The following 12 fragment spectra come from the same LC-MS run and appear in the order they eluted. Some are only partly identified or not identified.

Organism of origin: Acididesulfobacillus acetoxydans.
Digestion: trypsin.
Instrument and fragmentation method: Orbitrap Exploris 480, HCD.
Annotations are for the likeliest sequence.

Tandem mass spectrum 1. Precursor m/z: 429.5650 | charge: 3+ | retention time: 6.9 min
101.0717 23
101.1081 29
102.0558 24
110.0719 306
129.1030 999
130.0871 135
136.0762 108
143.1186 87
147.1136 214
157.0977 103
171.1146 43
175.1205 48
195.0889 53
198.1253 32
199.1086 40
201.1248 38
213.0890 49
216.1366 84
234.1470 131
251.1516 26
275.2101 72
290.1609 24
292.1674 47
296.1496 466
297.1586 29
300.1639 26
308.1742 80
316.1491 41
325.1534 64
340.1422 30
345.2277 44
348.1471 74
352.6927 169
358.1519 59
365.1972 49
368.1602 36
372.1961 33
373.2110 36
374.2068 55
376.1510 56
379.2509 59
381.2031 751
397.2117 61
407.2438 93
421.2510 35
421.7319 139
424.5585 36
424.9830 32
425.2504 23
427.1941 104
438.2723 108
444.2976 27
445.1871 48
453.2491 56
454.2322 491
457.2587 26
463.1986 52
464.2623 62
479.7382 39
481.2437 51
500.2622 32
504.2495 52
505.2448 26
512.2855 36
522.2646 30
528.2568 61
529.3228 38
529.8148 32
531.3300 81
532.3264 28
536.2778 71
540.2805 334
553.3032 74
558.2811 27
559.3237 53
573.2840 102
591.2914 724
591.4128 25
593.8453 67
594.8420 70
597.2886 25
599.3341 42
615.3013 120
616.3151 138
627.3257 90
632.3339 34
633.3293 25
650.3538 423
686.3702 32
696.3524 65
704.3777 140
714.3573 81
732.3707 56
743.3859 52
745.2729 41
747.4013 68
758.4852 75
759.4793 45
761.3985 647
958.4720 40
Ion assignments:
147.1136 y(1) +K
275.2101 y(2) +K
438.2723 y(3) +Y
553.3032 y(4) +D
650.3538 y(5) +P
747.4013 y(6) +P
374.2068 y(6)^2
958.4720 y(9) +D[Dehydrated]GG
479.7382 y(9)^2
536.2778 y(10)^2 +I
216.1366 b(2) +SK
540.2805 b(6)
129.1030 y(1)-18
130.0871 y(1)-17
421.2510 y(3)-17
632.3339 y(5)-18
633.3293 y(5)-17
365.1972 y(6)-18^2
198.1253 b(2)-18
199.1086 b(2)-17
522.2646 b(6)-18
512.2855 a(6)
101.1081 immonium K
136.0762 immonium Y
Potential peptides:
1) SKID[Dehydrated]GGPPDYKK	probable

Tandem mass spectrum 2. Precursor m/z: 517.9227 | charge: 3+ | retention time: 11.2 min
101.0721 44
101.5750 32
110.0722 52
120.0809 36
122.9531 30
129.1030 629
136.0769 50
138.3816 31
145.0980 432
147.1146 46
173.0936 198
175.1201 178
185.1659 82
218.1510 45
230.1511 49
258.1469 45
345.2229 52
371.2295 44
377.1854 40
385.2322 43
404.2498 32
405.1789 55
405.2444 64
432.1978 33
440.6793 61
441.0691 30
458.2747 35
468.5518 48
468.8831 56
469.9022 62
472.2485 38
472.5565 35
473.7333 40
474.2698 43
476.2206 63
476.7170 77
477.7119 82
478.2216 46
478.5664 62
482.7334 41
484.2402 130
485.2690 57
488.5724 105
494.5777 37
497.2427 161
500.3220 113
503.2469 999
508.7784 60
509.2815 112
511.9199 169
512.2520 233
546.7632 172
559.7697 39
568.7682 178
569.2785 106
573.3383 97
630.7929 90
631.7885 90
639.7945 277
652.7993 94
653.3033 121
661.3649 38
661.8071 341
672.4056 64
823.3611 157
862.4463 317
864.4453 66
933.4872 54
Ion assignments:
175.1201 y(1) +R
345.2229 y(3) +AV
474.2698 y(4) +E
573.3383 y(5) +V
672.4056 y(6) +V
661.8071 y(13)^2
484.2402 y(14)^3 +K
230.1511 b(2) +TK
440.6793 b(9)^2
639.7945 b(13)^2
652.7993 y(13)-18^2
511.9199 p-18^3
512.2520 p-17^3
653.3033 y(13)-18^2 isotope
Potential peptides:
1) TKGEPGTGNVVEAVR and a calcium ion in place of two protons (+37.947 Da), position not fixed by the fragments	probable

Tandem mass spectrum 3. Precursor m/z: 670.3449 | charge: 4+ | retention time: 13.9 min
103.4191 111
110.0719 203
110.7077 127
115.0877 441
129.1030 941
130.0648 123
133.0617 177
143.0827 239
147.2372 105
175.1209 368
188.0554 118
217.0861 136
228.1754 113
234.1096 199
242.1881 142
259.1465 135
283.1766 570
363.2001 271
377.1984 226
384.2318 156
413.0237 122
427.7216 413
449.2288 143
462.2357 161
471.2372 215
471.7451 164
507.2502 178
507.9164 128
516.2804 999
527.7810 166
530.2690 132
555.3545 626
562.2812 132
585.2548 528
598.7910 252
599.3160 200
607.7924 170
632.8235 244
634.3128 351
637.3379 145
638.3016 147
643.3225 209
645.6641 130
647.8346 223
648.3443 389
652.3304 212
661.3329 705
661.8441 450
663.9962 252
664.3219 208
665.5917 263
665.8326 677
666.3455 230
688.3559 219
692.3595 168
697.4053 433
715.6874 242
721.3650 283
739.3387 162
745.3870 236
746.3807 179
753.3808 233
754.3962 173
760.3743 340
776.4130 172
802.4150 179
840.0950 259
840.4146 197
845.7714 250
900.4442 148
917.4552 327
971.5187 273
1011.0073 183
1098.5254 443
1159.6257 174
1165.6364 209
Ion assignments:
133.0617 y(1) +N
234.1096 y(2) +T
516.2804 y(5) +PGK
688.3559 y(7) +AT
745.3870 y(8) +G
143.0827 b(2) +AA
753.3808 b(7)
377.1984 b(7)^2
427.7216 b(8)^2 +T
471.2372 b(9)^2 +S
607.7924 b(11)^2 +WS
643.3225 b(12)^2 +A
760.3743 b(14)^2 +PH
507.2502 b(14)^3
217.0861 y(2)-17
599.3160 y(6)-18
462.2357 b(9)-18^2
598.7910 b(11)-18^2
634.3128 b(12)-18^2
115.0877 a(2)
665.5917 p-17^4
283.1766 int PGK
110.0719 immonium H
Potential peptides:
1) AAGYRPHTSWSAPHIKGNGATPGKTN via the M+2 peak	possible
2) AAGYRPHTSWSAPHIKGN[Deamidated]GATPGKTN via the M+1 peak	possible
The extra dalton could be deamidation or an isotope peak.

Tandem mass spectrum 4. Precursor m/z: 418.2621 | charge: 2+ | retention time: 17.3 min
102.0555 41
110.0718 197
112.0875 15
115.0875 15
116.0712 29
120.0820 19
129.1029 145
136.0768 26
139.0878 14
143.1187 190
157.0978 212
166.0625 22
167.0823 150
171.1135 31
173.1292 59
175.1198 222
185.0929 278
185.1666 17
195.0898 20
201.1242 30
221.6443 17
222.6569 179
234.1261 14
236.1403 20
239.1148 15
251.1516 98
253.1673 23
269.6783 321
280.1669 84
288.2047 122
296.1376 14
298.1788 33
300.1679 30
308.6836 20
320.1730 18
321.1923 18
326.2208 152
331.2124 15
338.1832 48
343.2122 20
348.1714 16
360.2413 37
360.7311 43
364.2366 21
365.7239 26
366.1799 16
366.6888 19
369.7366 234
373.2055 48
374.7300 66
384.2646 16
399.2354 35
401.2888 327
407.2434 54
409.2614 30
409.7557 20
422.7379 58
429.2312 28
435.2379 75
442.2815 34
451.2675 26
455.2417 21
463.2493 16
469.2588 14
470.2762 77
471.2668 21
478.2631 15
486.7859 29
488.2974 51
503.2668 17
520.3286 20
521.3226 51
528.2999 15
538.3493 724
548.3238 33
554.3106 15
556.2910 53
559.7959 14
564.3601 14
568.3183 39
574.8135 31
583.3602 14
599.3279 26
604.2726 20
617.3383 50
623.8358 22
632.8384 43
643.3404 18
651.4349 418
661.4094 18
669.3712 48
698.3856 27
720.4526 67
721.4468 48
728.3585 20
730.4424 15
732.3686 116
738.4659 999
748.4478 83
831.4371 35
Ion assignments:
175.1198 y(1) +R
288.2047 y(2) +L
401.2888 y(3) +I
538.3493 y(4) +H
269.6783 y(4)^2
651.4349 y(5) +L
326.2208 y(5)^2
738.4659 y(6) +S
369.7366 y(6)^2
185.0929 b(2) +PS
298.1788 b(3) +L
435.2379 b(4) +H
548.3238 b(5) +I
661.4094 b(6) +L
384.2646 y(3)-17
521.3226 y(4)-17
720.4526 y(6)-18
721.4468 y(6)-17
360.7311 y(6)-18^2
167.0823 b(2)-18
280.1669 b(3)-18
157.0978 a(2)
407.2434 a(4)
520.3286 a(5)
409.2614 p-18^2
173.1292 int SL-28
201.1242 int SL
251.1516 int LH
320.1730 int SLH-18
338.1832 int SLH
364.2366 int LHI
451.2675 int SLHI
110.0718 immonium H
112.0875 immonium R-17
Potential peptides:
1) PSLHILR	confident

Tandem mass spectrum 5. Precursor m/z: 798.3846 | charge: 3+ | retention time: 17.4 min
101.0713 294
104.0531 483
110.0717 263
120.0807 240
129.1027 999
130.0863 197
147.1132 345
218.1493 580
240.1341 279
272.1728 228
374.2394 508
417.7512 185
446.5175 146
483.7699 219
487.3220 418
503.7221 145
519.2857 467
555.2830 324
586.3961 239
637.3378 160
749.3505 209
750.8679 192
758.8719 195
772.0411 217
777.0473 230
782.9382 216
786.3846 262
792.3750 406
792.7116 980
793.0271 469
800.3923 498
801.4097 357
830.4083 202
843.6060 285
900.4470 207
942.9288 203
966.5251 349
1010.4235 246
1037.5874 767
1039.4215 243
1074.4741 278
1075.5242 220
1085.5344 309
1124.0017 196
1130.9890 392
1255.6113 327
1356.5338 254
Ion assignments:
147.1132 y(1) +K
218.1493 y(2) +A
374.2394 y(4) +GV
487.3220 y(5) +I
586.3961 y(6) +V
966.5251 y(9) +DQH
483.7699 y(9)^2
1037.5874 y(10) +A
519.2857 y(10)^2
786.3846 y(14)^2
1010.4235 b(9)
1356.5338 b(11) +QW[Dioxidation]
1124.0017 b(20)^2
129.1027 y(1)-18
130.0863 y(1)-17
417.7512 y(8)-17^2
749.3505 y(13)-17^2
942.9288 y(17)-17^2
792.3750 p-18^3
792.7116 p-17^3
101.0713 immonium Q
104.0531 immonium M
110.0717 immonium H
120.0807 immonium F
Potential peptides:
1) FSEKNESGMQW[Dioxidation]ADQHVIGVAK	possible

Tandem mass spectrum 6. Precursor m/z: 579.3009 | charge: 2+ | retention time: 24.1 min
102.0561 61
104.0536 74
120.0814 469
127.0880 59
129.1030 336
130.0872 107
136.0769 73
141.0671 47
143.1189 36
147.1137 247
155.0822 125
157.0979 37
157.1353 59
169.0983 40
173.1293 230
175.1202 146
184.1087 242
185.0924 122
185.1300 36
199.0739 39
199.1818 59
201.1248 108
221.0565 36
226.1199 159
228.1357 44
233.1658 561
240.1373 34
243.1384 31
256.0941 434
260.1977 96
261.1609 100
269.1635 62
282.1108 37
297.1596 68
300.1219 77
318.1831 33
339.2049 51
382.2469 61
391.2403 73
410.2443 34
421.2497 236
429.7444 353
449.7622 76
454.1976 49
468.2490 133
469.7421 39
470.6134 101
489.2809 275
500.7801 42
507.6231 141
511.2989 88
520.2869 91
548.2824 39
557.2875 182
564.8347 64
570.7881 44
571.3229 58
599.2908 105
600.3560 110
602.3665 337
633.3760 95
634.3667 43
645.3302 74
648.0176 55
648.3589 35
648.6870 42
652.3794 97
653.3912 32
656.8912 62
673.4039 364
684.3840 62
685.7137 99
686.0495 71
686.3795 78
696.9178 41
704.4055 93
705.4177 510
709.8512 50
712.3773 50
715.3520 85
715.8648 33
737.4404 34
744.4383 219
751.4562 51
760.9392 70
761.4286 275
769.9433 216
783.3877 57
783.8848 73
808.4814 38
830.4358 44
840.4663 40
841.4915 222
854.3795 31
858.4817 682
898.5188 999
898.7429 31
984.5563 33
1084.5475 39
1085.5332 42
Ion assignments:
147.1137 y(1) +K
260.1977 y(2) +L
391.2403 y(3) +M
520.2869 y(4) +E
633.3760 y(5) +L
704.4055 y(6) +A
761.4286 y(7) +G
858.4817 y(8) +P
429.7444 y(8)^2
185.0924 b(2) +TT[Dehydrated]
300.1219 b(3) +D
454.1976 b(5) +PG
129.1030 y(1)-18
130.0872 y(1)-17
840.4663 y(8)-18
282.1108 b(3)-18
157.0979 a(2)
570.7881 p-17^2
226.1199 int PGA
339.2049 int PGAL
468.2490 int PGALE
599.2908 int PGALEM
102.0561 immonium E
104.0536 immonium M
Potential peptides:
1) TT[Dehydrated]DPGALEMLK	possible
2) T[Dehydrated]TDPGALEMLK	unlikely
3) TTD[Dehydrated]PGALEMLK	unlikely
Localization is not certain.

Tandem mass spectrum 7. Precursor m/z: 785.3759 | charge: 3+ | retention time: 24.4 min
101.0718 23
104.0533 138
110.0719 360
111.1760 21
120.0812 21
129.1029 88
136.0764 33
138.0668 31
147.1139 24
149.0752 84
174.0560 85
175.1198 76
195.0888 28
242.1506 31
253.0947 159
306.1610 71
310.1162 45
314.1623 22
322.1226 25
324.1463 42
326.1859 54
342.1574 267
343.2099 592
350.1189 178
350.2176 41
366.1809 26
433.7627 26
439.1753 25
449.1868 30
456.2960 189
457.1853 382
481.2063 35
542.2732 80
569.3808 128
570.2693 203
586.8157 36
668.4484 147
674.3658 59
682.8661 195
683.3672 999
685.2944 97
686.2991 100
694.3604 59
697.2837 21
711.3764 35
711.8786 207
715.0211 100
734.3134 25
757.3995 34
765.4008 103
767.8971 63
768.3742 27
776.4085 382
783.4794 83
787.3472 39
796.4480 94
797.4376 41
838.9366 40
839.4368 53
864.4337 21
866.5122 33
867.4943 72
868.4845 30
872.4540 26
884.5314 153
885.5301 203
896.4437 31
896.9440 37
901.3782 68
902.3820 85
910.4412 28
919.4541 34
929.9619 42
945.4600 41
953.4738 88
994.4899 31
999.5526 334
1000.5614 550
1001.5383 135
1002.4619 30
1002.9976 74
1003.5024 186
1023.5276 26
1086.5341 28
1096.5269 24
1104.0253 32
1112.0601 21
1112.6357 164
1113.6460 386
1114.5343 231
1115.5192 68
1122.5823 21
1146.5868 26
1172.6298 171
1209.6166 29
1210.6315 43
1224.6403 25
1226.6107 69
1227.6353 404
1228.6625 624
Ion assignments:
147.1139 y(1) +K
796.4480 y(7)
1172.6298 y(11)
586.8157 y(11)^2
757.3995 y(14)^2 +NNL
838.9366 y(15)^2 +Y
896.4437 y(16)^2 +D
953.4738 y(17)^2 +N
1002.9976 y(18)^2 +V
1104.0253 y(19)^2 +W[Oxidation]
350.1189 b(2) +M[Oxidation]W[Oxidation]
449.1868 b(3) +V
129.1029 y(1)-18
994.4899 y(18)-17^2
322.1226 a(2)
104.0533 immonium M
110.0719 immonium H
120.0812 immonium F
136.0764 immonium Y
839.4368 y(15)^2 isotope
896.9440 y(16)^2 isotope
Potential peptides:
1) M[Oxidation]W[Oxidation]VNDYNNLPAHAPFGGYKK	possible

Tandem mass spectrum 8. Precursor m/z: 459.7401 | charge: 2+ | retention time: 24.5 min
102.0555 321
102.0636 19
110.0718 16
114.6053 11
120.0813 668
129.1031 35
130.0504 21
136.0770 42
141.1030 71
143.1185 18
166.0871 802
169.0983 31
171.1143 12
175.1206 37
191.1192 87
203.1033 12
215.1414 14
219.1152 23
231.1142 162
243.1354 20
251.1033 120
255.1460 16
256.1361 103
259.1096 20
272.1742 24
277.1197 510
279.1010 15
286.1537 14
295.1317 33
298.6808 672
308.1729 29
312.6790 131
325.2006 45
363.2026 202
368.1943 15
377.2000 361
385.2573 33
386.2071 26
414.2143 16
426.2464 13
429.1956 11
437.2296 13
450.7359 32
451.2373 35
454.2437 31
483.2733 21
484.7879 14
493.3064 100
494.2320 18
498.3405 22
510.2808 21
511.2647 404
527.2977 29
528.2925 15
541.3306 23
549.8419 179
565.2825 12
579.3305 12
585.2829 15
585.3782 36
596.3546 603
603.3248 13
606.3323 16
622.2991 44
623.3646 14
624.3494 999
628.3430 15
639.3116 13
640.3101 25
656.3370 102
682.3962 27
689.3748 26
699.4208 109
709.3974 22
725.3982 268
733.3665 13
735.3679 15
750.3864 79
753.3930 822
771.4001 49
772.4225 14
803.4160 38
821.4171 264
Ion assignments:
166.0871 y(1) +F
295.1317 y(2) +E
750.3864 y(6)
821.4171 y(7) +A
169.0983 b(2) +PA
325.2006 b(3) +R
454.2437 b(4) +E
511.2647 b(5) +G
256.1361 b(5)^2
624.3494 b(6) +I
312.6790 b(6)^2
753.3930 b(7) +E
377.2000 b(7)^2
277.1197 y(2)-18
803.4160 y(7)-18
308.1729 b(3)-17
219.1152 b(4)-17^2
368.1943 b(7)-18^2
141.1030 a(2)
426.2464 a(4)
483.2733 a(5)
596.3546 a(6)
725.3982 a(7)
450.7359 p-18^2
143.1185 int GI-28
171.1143 int GI
215.1414 int IE-28
243.1354 int IE
286.1537 int RE
414.2143 int AREG
102.0555 immonium E
120.0813 immonium F
451.2373 p-18^2 isotope
Potential peptides:
1) PAREGIEF	confident

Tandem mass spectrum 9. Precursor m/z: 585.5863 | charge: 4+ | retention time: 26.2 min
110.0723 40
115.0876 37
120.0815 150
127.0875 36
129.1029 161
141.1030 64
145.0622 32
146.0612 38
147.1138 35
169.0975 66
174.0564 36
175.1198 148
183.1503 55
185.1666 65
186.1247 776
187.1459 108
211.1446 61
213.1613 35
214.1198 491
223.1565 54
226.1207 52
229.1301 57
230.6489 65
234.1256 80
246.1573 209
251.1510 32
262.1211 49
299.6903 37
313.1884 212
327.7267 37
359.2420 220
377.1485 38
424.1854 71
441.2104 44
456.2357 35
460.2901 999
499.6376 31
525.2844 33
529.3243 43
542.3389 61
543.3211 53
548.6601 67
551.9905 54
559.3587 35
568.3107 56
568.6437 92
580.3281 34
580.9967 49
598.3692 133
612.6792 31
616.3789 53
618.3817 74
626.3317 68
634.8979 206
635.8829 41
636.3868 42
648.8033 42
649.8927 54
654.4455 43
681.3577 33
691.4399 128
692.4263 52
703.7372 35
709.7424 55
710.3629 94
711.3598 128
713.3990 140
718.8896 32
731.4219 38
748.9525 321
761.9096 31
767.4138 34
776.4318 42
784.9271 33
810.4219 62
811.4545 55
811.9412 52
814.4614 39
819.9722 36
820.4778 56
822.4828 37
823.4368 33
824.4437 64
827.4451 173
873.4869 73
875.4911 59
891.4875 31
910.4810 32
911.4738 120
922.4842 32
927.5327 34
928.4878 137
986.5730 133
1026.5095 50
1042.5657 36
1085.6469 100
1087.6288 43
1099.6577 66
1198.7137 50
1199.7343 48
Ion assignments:
175.1198 y(1) +R
246.1573 y(2) +A
359.2420 y(3) +I
460.2901 y(4) +T
230.6489 y(4)^2
559.3587 y(5) +V
616.3789 y(6) +G
713.3990 y(7) +D[Dehydrated]
827.4451 y(8) +N
928.4878 y(9) +T
214.1198 b(2) +NV
313.1884 b(3) +V
229.1301 y(2)-17
598.3692 y(6)-18
299.6903 y(6)-18^2
810.4219 y(8)-17
910.4810 y(9)-18
456.2357 y(9)-17^2
927.5327 b(8)-17
186.1247 a(2)
145.0622 int GS
183.1503 int PL-28
185.1666 int VL-28
211.1446 int PL
213.1613 int VL
120.0815 immonium F
Potential peptides:
1) NVVLDKKFGSPLITND[Dehydrated]GVTIAR	likely

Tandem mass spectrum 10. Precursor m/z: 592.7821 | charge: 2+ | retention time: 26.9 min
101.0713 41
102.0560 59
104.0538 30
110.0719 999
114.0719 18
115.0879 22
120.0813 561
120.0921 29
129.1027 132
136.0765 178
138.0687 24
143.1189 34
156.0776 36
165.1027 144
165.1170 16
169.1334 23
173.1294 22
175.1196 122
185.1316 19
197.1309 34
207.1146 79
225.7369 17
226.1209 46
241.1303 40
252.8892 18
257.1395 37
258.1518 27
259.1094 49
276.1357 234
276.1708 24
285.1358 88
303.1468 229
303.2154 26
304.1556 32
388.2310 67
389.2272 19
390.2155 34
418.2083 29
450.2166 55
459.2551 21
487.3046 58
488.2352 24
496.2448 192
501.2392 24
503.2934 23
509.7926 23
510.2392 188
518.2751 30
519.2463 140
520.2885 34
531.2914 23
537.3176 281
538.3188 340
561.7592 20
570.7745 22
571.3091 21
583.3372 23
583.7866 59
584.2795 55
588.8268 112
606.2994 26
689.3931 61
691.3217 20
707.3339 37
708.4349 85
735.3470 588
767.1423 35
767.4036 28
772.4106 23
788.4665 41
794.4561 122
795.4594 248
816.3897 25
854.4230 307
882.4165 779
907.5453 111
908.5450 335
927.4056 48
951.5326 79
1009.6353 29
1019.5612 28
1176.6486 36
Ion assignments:
303.1468 y(2) +HF
450.2166 y(3) +F
927.4056 y(8)
606.2994 b(6)
735.3470 b(7) +E
882.4165 b(8) +F
510.2392 b(9)^2 +H
285.1358 y(2)-18
241.1303 b(2)-17
501.2392 b(9)-18^2
854.4230 a(8)
102.0560 immonium E
110.0719 immonium H
120.0813 immonium F
Potential peptides:
1) TRGFGSEFHF	confident

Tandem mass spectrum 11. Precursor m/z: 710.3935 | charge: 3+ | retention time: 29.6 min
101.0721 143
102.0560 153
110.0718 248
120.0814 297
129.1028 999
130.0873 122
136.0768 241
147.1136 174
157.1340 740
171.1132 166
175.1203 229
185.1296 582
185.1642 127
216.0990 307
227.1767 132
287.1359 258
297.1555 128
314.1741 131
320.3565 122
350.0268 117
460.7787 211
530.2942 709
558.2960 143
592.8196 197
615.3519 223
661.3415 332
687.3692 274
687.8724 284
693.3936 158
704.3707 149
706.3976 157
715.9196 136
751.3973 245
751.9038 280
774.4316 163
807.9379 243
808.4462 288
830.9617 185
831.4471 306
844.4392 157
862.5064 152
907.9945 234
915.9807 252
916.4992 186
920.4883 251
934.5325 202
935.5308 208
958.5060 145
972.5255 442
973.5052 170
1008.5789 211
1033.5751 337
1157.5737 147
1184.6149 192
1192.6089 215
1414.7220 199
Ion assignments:
147.1136 y(1) +K
530.2942 y(6)
661.3415 y(7) +M
831.4471 y(9) +AV
687.3692 y(14)^2
751.3973 y(15)^2 +Q
807.9379 y(16)^2 +L
907.9945 y(18)^2 +SL
972.5255 y(19)^2 +E
185.1296 b(2) +AL
314.1741 b(3) +E
1184.6149 b(11)
592.8196 b(11)^2
129.1028 y(1)-18
130.0873 y(1)-17
157.1340 a(2)
704.3707 p-17^3
287.1359 int TGAG
101.0721 immonium Q
102.0560 immonium E
687.8724 y(14)^2 isotope
751.9038 y(15)^2 isotope
808.4462 y(16)^2 isotope
Potential peptides:
1) ALESLLQGRDTLAVMPTGAGK via the M+1 peak	confident

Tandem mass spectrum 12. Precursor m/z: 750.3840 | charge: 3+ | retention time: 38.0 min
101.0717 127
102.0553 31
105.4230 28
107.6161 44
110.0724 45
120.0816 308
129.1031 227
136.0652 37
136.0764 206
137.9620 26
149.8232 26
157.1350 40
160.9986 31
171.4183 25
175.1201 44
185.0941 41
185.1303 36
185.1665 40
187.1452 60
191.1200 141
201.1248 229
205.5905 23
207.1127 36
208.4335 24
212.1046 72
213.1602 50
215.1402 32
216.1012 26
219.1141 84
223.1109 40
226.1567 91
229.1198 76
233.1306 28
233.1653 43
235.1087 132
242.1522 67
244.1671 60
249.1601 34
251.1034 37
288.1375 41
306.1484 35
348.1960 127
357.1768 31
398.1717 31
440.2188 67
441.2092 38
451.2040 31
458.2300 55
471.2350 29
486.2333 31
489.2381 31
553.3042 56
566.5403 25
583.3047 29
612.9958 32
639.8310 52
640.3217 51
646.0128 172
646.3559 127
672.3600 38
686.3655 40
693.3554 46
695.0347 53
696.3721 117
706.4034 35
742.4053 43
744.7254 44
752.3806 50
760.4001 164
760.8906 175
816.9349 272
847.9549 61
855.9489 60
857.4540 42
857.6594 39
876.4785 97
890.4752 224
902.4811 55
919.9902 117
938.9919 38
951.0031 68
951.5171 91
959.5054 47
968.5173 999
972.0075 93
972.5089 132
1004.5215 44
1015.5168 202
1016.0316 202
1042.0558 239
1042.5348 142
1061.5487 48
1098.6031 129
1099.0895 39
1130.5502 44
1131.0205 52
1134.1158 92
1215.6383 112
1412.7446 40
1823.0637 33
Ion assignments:
175.1201 y(1) +R
639.8310 y(11)^2
696.3721 y(12)^2 +L
760.4001 y(13)^2 +Q
816.9349 y(14)^2 +L
890.4752 y(15)^2 +F
972.0075 y(16)^2 +Y
1015.5168 y(17)^2 +S
219.1141 b(2) +AF
306.1484 b(3) +S
288.1375 b(3)-18
451.2040 b(4)-18
191.1200 a(2)
398.1717 int FSY
101.0717 immonium Q
120.0816 immonium F
136.0764 immonium Y
972.5089 y(16)^2 isotope
Potential peptides:
1) AFSYFLQLNPAYTGTWGRR via the M+1 peak	probable